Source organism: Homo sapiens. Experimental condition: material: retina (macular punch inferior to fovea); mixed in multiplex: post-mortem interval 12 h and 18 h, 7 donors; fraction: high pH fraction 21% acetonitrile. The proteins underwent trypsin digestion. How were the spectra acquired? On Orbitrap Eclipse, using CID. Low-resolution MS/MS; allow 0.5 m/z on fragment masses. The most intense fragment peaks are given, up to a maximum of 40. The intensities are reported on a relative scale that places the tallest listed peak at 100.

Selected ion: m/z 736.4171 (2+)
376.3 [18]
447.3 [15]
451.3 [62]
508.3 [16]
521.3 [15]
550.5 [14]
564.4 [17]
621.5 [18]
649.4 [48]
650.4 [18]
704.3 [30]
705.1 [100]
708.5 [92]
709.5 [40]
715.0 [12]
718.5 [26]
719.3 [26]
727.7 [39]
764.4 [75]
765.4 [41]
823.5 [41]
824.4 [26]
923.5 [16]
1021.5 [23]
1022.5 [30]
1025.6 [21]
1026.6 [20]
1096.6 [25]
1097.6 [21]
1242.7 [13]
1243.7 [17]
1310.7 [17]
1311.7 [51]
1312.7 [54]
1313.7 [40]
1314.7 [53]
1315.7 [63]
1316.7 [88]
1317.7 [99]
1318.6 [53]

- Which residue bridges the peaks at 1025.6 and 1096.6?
  The spacing of 71.0 matches alanine (A), whose residue mass is 71.0.

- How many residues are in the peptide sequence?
  9 amino acid residues.

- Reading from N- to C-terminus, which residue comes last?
  The residue is lysine (K).

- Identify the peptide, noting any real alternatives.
  * (+304.21)-AASDDGSLK(+304.21)	99%

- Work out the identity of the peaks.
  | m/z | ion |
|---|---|
| 451.3 | y1 |
| 564.4 | y2 |
| 708.5 | y4 |
| 823.5 | y5 |
| 1025.6 | y7 |
| 1096.6 | y8 |
| 376.3 | b1 |
| 447.3 | b2 |
| 649.4 | b4 |
| 764.4 | b5 |
| 1021.5 | b8 |
| 727.7 | parent-H2O++ |
| 650.4 | b4 isotope |
| 709.5 | y4 isotope |
| 765.4 | b5 isotope |
| 824.4 | y5 isotope |
| 1097.6 | y8 isotope |

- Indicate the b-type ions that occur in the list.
  b1, b2, b4, b5 and b8.